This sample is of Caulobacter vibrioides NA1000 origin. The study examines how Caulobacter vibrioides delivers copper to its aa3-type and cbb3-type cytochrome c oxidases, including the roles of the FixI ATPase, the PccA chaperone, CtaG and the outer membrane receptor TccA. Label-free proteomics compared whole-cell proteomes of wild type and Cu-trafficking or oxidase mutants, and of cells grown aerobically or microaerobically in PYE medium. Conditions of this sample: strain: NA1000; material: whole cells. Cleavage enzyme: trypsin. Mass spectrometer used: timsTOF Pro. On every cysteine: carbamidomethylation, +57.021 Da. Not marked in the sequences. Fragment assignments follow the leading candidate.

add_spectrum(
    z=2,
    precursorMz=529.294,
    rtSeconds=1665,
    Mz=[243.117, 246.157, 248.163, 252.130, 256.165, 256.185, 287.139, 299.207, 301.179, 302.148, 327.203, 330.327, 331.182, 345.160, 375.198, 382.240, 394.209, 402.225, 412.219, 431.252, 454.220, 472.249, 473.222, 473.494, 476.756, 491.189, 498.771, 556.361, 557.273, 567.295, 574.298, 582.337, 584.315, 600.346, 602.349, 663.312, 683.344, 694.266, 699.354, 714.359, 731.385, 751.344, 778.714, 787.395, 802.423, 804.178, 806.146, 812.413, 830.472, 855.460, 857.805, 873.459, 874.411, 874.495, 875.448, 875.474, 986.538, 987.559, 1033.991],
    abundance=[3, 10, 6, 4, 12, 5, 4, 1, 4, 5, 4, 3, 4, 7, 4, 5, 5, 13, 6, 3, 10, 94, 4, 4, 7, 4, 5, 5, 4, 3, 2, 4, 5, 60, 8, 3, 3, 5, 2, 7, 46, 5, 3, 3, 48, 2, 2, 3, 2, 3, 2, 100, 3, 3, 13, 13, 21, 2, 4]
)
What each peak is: y2 246.157, y3 375.198, y4 472.249, y5 600.346, y6 731.385, y7 802.423, y8 873.459, y9 986.538, b3 256.165, b4 327.203, y5-H2O 582.337, y6-NH3 714.359, a4 299.207
Plausible peptides:
  ALAAMKPEAR, probability 0.99
PTMs: none; Chemical formula: C45H80N14O13S; Calculated mass: 1056.5750 Da; Matched intensity: 65%; Bond coverage: 8 of 9; Observed mass: 1056.573 Da; Cleavage: one end was not made by the enzyme; Order taken from the database: A9-R10